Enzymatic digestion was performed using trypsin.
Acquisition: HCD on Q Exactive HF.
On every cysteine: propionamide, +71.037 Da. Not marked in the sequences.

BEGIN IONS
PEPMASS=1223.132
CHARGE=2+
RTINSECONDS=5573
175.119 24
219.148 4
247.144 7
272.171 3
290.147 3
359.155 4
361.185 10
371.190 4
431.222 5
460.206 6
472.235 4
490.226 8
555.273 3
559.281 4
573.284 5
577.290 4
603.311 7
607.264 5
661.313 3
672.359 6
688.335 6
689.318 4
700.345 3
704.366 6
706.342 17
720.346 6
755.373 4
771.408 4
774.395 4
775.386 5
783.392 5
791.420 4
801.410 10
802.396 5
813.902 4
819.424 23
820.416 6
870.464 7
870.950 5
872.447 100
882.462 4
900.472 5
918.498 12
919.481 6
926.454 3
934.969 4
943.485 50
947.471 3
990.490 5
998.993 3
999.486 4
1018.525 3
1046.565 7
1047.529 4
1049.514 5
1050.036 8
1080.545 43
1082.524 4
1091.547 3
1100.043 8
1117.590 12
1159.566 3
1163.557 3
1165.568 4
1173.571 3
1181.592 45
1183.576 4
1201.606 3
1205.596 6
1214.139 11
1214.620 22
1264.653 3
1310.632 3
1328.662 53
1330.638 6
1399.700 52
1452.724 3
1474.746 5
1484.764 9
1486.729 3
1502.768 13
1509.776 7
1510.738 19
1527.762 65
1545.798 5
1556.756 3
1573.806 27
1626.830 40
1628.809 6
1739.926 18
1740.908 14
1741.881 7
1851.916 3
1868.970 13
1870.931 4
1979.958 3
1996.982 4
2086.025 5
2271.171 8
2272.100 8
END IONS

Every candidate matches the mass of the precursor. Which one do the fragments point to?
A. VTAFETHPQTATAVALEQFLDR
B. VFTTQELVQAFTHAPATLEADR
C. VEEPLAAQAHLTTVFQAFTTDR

Best fit: B
How many b and y ions match? 5 for A, 38 for B and 5 for C.

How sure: 99%
Matched peaks:
* 175.119 = y1
* 219.148 = a2
* 247.144 = b2
* 290.147 = y2
* 359.155 = internal TQE
* 361.185 = y3
* 371.190 = internal QEL
* 431.222 = b4-H2O
* 460.206 = internal TTQE
* 490.226 = y4
* 559.281 = b5-H2O
* 577.290 = b5
* 603.311 = y5
* 688.335 = b6-H2O
* 689.318 = b6-NH3
* 700.345 = y13++
* 704.366 = y6
* 706.342 = b6
* 755.373 = y14-H2O++
* 775.386 = y7
* 801.410 = b7-H2O
* 802.396 = b7-NH3
* 813.902 = y15++
* 819.424 = b7
* 870.464 = y16++
* 872.447 = y8
* 900.472 = b8-H2O
* 918.498 = b8
* 926.454 = y9-NH3
* 934.969 = y17++
* 943.485 = y9
* 990.490 = y18-NH3++
* 998.993 = y18++
* 999.486 = y18++ iso1
* 1046.565 = b9
* 1049.514 = y19++
* 1080.545 = y10
* 1091.547 = y20-NH3++
* 1100.043 = y20++
* 1117.590 = b10
* 1173.571 = y21++
* 1181.592 = y11
* 1214.139 = prec-H2O++
* 1214.620 = prec-NH3++
* 1264.653 = b11
* 1310.632 = y12-H2O
* 1328.662 = y12
* 1399.700 = y13
* 1484.764 = b13-H2O
* 1502.768 = b13
* 1510.738 = y14-NH3
* 1527.762 = y14
* 1556.756 = b14-NH3
* 1573.806 = b14
* 1626.830 = y15
* 1739.926 = y16
* 1741.881 = b16
* 1851.916 = y17-NH3
* 1868.970 = y17
* 1979.958 = y18-NH3
* 1996.982 = y18
* 2271.171 = b21